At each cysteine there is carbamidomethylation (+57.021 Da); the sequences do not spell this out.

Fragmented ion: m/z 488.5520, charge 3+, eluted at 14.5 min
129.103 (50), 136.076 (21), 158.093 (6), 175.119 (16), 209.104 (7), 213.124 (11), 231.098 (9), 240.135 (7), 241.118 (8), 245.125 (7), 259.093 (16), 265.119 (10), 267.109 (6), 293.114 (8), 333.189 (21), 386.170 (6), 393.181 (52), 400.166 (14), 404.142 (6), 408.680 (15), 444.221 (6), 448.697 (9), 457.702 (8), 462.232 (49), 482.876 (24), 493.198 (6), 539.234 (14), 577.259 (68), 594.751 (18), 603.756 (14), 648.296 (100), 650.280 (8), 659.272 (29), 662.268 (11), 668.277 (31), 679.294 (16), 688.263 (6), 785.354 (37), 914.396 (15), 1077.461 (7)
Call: KEQ(deam)YEHADEASR - 99%
Modified residues: deamidation on Q3
Molecular formula: C60H90N18O25
Precursor error: +1.2 ppm
Bonds covered: 10 of 11
Precursor neutral mass: 1462.634 Da
Order not fixed by the main ion series: A10-S11
Fragment matches: 136.076 [imm Y] | 158.093 [y1-NH3] | 175.119 [y1] | 209.104 [int HA] | 231.098 [int EQ(deam)-CO] | 240.135 [b2-H2O] | 241.118 [b2-NH3] | 245.125 [y2-NH3] | 259.093 [int EQ(deam)] | 265.119 [int Q(deam)Y-CO] | 267.109 [int EH] | 293.114 [int Q(deam)Y] | 333.189 [y3] | 393.181 [y7++] | 400.166 [b6-NH3++] | 408.680 [b6++] | 444.221 [y4-H2O] | 448.697 [y8-H2O++] | 457.702 [y8++] | 462.232 [y4] | 482.876 [prec-NH3+++] | 493.198 [b8-NH3++] | 539.234 [y9++] | 577.259 [y5] | 594.751 [y10-H2O++] | 603.756 [y10++] | 648.296 [y6] | 659.272 [y11-H2O++] | 662.268 [b5-NH3] | 668.277 [y11++] | 679.294 [b5] | 785.354 [y7] | 914.396 [y8] | 1077.461 [y9]

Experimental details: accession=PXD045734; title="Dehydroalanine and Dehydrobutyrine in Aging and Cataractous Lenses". The sample was prepared from Homo sapiens. Sample conditions: material: lens fiber cells; extract: urea-insoluble fraction. Digest: trypsin. Measured on Q Exactive (HCD).